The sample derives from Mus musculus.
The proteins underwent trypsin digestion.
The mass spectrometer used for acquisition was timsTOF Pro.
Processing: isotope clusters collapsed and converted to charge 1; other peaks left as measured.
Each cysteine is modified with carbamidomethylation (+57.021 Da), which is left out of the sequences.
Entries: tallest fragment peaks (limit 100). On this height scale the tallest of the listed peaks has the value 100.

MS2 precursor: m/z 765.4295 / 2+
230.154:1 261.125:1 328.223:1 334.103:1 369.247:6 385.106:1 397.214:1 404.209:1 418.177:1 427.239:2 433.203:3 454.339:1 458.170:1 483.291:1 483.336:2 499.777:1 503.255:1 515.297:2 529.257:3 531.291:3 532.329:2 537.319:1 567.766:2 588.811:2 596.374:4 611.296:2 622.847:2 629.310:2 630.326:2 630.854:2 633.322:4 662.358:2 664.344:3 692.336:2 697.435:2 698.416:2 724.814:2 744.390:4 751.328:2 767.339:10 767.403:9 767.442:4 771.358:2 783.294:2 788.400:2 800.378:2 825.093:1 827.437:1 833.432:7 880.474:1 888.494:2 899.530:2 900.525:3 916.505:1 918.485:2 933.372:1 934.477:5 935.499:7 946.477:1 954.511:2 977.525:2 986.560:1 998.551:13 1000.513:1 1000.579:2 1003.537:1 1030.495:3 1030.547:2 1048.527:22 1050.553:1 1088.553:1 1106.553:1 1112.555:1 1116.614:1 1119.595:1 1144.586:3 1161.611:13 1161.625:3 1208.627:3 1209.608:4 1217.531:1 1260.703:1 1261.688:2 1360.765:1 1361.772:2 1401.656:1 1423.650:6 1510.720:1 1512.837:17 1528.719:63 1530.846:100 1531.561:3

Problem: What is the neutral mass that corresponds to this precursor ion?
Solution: Neutral mass = 2 × (m/z − 1.00728) = 1528.844 Da.

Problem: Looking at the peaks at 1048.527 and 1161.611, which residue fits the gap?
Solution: Subtraction gives 113.084, which matches the residue mass of leucine or isoleucine (L/I) (113.084).

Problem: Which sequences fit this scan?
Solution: GIVVLNTSLK[Lactyl]EER, probability 90%

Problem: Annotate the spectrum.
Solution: 433.203: y3, 633.322: y4, 833.432: y6, 934.477: y7, 1048.527: y8, 1161.611: y9, 1260.703: y10, 630.854: y10²⁺, 369.247: b4, 596.374: b6, 697.435: b7, 1144.586: y9-NH3, 767.442: b8-NH3

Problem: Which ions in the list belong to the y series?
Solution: y3, y4, y6, y7, y8, y9 and y10.

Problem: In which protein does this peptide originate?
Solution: Aldo-keto reductase family 1 member C21 (Akr1c21, Q91WR5), residues 264 to 276.